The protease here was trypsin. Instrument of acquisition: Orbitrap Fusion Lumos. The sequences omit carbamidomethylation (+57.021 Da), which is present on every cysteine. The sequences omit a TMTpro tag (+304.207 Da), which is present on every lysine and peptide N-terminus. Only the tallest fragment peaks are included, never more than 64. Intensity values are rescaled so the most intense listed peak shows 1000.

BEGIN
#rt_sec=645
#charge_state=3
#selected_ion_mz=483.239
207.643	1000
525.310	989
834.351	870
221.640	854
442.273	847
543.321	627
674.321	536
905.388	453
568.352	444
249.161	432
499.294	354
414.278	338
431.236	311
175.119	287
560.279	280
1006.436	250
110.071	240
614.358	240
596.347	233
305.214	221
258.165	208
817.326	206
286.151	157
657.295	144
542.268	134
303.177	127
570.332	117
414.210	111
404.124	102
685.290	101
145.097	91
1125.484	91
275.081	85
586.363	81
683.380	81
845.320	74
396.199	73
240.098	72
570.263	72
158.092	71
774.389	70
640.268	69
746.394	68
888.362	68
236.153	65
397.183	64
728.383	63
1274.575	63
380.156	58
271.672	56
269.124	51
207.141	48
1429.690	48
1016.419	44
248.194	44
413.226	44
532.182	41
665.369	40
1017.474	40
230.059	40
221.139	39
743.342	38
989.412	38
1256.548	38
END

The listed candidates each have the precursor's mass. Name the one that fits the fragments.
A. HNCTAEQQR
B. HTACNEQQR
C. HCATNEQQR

(B)

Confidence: 99%
Assignments: 110.071: immonium H; 158.092: y1-17; 175.119: y1; 221.640: b1(2+); 275.081: internal-CN; 286.151: y2-17; 303.177: y2; 305.214: intact tag; 404.124: internal-CNE; 413.226: y3-18; 414.210: y3-17; 414.278: a1; 431.236: y3; 442.273: b1; 525.310: b2-18; 532.182: internal-CNEQ; 542.268: y4-18; 543.321: b2; 560.279: y4; 586.363: a3; 596.347: b3-18; 614.358: b3; 657.295: y5-17; 674.321: y5; 746.394: a4; 774.389: b4; 817.326: y6-17; 834.351: y6; 888.362: y7-17; 905.388: y7; 989.412: y8-17; 1006.436: y8; 1017.474: b6